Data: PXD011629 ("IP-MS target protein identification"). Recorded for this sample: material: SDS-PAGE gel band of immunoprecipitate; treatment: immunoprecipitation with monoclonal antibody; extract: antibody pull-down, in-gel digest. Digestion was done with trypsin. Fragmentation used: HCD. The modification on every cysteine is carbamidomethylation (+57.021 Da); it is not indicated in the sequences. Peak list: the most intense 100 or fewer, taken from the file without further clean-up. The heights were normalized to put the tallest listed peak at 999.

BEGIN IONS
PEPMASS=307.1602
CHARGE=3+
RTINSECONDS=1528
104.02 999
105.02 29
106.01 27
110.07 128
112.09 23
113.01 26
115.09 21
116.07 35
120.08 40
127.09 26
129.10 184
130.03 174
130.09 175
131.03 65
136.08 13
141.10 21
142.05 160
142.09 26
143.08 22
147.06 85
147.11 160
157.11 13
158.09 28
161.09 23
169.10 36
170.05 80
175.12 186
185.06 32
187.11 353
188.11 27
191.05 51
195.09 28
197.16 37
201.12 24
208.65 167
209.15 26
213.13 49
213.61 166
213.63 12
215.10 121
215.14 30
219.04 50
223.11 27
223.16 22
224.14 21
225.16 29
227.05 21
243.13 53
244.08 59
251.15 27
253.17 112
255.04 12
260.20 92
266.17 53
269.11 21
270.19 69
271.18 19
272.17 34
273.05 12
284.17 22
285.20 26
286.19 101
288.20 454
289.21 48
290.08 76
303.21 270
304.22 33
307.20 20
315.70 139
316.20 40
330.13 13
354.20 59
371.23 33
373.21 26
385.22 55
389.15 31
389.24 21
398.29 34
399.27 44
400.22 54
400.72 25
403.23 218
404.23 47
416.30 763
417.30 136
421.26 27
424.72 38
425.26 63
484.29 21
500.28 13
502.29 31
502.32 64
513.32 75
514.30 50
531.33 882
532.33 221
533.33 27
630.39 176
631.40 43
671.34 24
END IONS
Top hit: CDIDIRK
Confidence in the match: 0.65
Assigned peaks: 147.11 = y1, 303.21 = y2, 416.30 = y3, 208.65 = y3²⁺, 531.33 = y4, 266.17 = y4²⁺, 389.15 = b3, 129.10 = y1-H2O, 130.09 = y1-NH3, 285.20 = y2-H2O, 286.19 = y2-NH3, 398.29 = y3-H2O, 399.27 = y3-NH3, 513.32 = y4-H2O, 514.30 = y4-NH3, 385.22 = int. DIR, 112.09 = imm(R-NH3), 209.15 = y3²⁺+i, 304.22 = y2+i, 417.30 = y3+i, 532.33 = y4+i, 533.33 = y4+2i